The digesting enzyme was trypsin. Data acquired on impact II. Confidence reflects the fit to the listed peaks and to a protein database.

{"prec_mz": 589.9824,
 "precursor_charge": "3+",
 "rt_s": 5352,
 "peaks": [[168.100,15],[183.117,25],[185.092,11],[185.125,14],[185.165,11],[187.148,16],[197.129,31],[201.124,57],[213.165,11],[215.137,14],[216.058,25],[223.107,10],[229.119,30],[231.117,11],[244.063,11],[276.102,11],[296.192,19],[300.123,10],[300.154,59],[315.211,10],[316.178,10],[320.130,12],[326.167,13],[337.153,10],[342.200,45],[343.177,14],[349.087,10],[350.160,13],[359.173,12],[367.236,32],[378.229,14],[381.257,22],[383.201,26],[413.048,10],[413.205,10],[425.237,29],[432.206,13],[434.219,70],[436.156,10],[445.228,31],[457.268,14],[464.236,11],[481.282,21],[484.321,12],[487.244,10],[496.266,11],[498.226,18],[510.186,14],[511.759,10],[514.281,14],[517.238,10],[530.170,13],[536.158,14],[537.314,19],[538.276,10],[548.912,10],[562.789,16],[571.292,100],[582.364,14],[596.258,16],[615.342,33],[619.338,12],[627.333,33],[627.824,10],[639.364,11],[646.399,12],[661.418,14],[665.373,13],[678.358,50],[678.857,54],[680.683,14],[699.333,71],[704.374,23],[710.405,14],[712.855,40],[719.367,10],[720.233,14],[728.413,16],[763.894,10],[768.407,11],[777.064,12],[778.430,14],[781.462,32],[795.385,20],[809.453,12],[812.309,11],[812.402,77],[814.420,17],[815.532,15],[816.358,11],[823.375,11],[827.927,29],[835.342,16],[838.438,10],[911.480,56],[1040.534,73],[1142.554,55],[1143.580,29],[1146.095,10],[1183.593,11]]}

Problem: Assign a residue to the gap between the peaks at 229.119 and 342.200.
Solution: Observed 113.081, residue mass 113.084, matched to leucine or isoleucine (L/I).

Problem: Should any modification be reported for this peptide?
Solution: Modifications to report: none.

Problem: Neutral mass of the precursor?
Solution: 1766.925 Da; that is (m/z − 1.00728) times 3.

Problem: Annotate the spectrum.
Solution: 201.12 [a2], 229.12 [b2], 300.15 [internal DLA], 342.20 [b3], 434.22 [y3], 445.23 [internal TLTE], 496.27 [b5-H2O], 511.76 [y8-H2O^2], 514.28 [b5], 562.79 [y9-NH3^2], 571.29 [y9^2], 627.82 [y10^2], 678.36 [y11^2], 678.86 [y11^2+i], 699.33 [y5], 710.41 [b7-H2O], 728.41 [b7], 795.39 [y6-NH3], 812.40 [y6], 827.93 [y14^2], 911.48 [y7], 1040.53 [y8]

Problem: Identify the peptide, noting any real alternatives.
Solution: LDLATLTEVLQHQMR
ID confidence: 99%
Alternative assignments: none close

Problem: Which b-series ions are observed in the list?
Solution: b2, b3, b5 and b7.